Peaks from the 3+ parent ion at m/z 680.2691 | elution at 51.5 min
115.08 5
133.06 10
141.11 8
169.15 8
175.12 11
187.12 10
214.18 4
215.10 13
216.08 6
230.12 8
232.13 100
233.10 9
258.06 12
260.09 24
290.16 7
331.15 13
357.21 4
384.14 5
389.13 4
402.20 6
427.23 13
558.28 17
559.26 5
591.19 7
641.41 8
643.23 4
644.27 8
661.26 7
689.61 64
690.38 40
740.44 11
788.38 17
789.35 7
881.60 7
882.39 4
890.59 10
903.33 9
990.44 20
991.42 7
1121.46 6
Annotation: 133.06 = a1, 175.12 = y1, 214.18 = y3^2, 232.13 = a2, 260.09 = b2, 290.16 = y2, 331.15 = b3, 427.23 = y3, 558.28 = y4, 559.26 = y4+i, 641.41 = y10^2, 643.23 = b6-H2O, 644.27 = b6-NH3, 661.26 = b6, 689.61 = y11^2, 740.44 = y12^2, 788.38 = y6, 789.35 = y6+i, 881.60 = y15-H2O^2, 890.59 = y15^2, 903.33 = y7, 990.44 = y8, 991.42 = y8+i, 1121.46 = y9
Candidates, best first: {"C(cam)VADNTPC(cam)MSDVMMHDR": "99%"}
Formula: C78H127N25O29S5 | Error: +1.0 ppm | Cleavages seen: 13 of 16 | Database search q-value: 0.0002 | Observed mass: 2037.785 Da

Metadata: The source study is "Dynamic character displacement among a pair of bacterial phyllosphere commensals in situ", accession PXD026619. The study covers Rhizobium sp. Leaf68 and Sphingomonas sp. Leaf257. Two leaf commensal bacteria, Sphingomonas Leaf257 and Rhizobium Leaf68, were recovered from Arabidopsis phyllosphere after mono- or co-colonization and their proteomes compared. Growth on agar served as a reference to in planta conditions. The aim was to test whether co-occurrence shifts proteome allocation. Protease used: trypsin. The instrument was Orbitrap Fusion, and the fragmentation method was HCD. MS2 resolution: low (0.5 m/z tolerance).